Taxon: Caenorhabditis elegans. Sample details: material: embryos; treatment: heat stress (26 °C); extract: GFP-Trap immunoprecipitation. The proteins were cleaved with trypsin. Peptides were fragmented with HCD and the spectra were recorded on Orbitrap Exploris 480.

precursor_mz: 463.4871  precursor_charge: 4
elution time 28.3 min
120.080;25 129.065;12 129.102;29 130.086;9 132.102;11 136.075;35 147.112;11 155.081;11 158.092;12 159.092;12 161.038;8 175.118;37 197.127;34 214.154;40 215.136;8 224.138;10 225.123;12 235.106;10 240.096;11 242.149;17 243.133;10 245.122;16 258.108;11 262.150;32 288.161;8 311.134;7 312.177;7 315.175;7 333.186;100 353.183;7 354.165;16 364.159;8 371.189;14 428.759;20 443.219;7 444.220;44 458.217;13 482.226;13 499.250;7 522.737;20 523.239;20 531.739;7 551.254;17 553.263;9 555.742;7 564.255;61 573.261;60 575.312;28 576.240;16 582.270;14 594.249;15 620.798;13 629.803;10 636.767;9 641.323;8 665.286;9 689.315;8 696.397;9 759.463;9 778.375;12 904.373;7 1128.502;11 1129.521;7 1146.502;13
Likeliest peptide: QIEQAPEHETLLEASR (secure, 99%)
Modified residues: none; Chemical formula: C78H127N23O29; Backbone bonds with an ion: 10 of 15; Organism: Caenorhabditis elegans; Precursor neutral mass: 1849.919 Da
Explained peaks: y1-NH3 = 158.092, y1 = 175.118, TL-H2O internal = 197.127, a2 = 214.154, TL internal = 215.136, b2-H2O = 224.138, b2-NH3 = 225.123, EQ-H2O internal = 240.096, b2 = 242.149, IE internal = 243.133, y2-NH3 = 245.122, EQ internal = 258.108, y2 = 262.150, y5++ = 288.161, y3-H2O = 315.175, y3 = 333.186, b3-H2O = 353.183, b3-NH3 = 354.165, PEH internal = 364.159, b3 = 371.189, y4-H2O = 444.220, b8-H2O++ = 458.217, b4-NH3 = 482.226, b4 = 499.250, b9-H2O++ = 522.737, b9-H2O++ iso1 = 523.239, b9++ = 531.739, b5-NH3 = 553.263, b10-H2O++ = 573.261, y5 = 575.312, b10++ = 582.270, PEHET internal = 594.249, b11-H2O++ = 629.803, y11++ = 641.323, b7-H2O = 778.375, b10-NH3 = 1146.502